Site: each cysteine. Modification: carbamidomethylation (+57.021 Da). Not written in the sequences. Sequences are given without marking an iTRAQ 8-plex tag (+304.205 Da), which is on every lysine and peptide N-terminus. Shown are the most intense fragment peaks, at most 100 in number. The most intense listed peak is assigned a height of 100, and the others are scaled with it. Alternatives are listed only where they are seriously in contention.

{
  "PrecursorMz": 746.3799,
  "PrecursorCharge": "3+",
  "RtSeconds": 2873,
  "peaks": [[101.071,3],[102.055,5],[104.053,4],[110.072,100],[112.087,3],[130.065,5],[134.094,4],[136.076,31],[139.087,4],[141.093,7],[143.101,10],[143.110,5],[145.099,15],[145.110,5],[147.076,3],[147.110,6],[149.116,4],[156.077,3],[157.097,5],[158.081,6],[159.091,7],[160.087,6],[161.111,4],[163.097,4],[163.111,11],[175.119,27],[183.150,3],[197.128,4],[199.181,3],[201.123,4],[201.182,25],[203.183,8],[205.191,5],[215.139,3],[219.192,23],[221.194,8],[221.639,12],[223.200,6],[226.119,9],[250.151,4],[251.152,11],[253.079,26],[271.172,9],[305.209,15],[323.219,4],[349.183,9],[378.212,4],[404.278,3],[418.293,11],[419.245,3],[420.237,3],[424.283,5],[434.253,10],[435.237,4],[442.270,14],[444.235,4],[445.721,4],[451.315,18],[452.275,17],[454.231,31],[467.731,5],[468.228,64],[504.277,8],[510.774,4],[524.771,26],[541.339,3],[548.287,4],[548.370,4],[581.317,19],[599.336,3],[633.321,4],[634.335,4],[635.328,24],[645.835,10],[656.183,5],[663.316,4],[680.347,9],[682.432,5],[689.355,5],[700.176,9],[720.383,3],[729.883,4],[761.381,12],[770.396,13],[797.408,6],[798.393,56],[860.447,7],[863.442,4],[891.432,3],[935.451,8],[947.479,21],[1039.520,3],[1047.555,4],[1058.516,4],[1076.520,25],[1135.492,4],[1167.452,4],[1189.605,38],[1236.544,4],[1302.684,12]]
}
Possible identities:
#1 ESNYHLLESVQESLER 99%
Modified residues: only the fixed ones; Elemental formula: C89[13C]7H153N26[15N]O34; Theoretical neutral mass: 2236.1278 Da; Bond coverage: 12 of 15; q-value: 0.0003; Precursor neutral mass: 2236.118 Da; Order taken from the database: S2-N3, S13-E15
Labelled peaks:
- 101.07: Q immonium
- 102.06: E immonium
- 110.07: H immonium
- 112.09: R-NH3 immonium
- 136.08: Y immonium
- 175.12: y1+
- 201.12: internal SL
- 251.15: internal HL
- 434.25: b1+
- 468.23: b5++
- 504.28: y4+
- 524.77: b6++
- 581.32: b7++
- 633.32: y5+
- 635.33: b3+
- 645.84: b8++
- 680.35: b9-H2O++
- 689.36: b9++
- 720.38: y12++
- 729.88: b10-H2O++
- 761.38: y6+
- 770.40: a4+
- 798.39: b4+
- 860.45: y7+
- 935.45: b5+
- 947.48: y8+
- 1058.52: y9-H2O+
- 1076.52: y9+
- 1189.61: y10+
- 1302.68: y11+

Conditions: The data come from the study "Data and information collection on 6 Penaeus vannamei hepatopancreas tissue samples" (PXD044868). Organism(s): Penaeus vannamei. Conditions of this sample: material: hepatopancreas; treatment: white spot syndrome virus infection; time: 12 h post infection. Protease used: trypsin. The mass spectrometer was Q Exactive HF.